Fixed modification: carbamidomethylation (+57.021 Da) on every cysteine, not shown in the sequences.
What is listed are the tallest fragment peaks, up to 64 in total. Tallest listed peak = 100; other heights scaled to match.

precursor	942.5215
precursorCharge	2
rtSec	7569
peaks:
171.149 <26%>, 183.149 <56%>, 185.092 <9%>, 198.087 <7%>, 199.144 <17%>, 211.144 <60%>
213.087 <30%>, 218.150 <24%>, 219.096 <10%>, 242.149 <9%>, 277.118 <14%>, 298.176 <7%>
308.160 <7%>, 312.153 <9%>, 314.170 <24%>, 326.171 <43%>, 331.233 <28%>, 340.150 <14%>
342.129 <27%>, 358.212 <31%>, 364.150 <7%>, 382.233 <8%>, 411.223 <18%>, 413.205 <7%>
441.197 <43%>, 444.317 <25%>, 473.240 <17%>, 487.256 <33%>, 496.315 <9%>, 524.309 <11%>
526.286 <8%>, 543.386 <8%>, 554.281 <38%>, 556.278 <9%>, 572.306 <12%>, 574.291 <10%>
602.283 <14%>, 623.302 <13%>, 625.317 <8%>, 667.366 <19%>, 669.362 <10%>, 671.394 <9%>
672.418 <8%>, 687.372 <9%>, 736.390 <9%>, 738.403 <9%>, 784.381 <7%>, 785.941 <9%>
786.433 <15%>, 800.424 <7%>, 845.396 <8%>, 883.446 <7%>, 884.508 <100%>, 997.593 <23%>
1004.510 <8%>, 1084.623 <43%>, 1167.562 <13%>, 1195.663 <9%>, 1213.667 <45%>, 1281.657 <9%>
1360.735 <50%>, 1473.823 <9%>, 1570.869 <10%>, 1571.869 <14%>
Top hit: VVDPLFESLPDEVIIAK
Reliability: confident
Mods: none; Chemical formula: C88H142N18O27; Precursor mass error: -0.4 ppm; Cleavages seen: 12 of 16; Protein: Formate dehydrogenase, alpha subunit, putative (SPO1796, Q5LSH2); Location: 557-573; Protein's organism: Ruegeria pomeroyi; Order taken from the database: P10-E12, A16-K17
Fragment annotation:
  884.508 y8
  211.144 int(PL)
  183.149 int(PL-CO)
  1360.735 y12
  1213.667 y11
  1084.623 y10
  326.171 int(DPL)
  441.197 int(PDEV)
  554.281 int(PDEVI)
  487.256 int(PLFE)
  358.212 int(PLF)
  213.087 int(DP)
  331.233 y3
  342.129 int(PDE)
  171.149 a2
  444.317 y4
  218.150 y2
  314.170 b3
  997.593 y9
  667.366 int(PDEVII)
  411.223 b4
  199.144 b2
  473.240 int(DPLF)
  277.118 int(FE)
  1571.869 y14 isotope
  524.309 b5
  1570.869 y14
  574.291 int(PLFES)
  785.941 y14++
  312.153 int(VDP)
  185.092 int(DP-CO)
  1195.663 y11-H2O
  1473.823 y13
  687.372 int(PLFESL)
  496.315 a5
  543.386 y5
  413.205 int(SLPD)
  364.150 int(FES)
  298.176 int(SLP)
  800.424 b7

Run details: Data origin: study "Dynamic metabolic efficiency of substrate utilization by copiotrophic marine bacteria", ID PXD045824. The study's record names Alteromonas macleodii and Ruegeria pomeroyi DSS-3. Conditions of this sample: strain: DSS-3; material: cells; medium: glucose + acetate. Cleavage enzyme: trypsin. Instrument used: Orbitrap Fusion.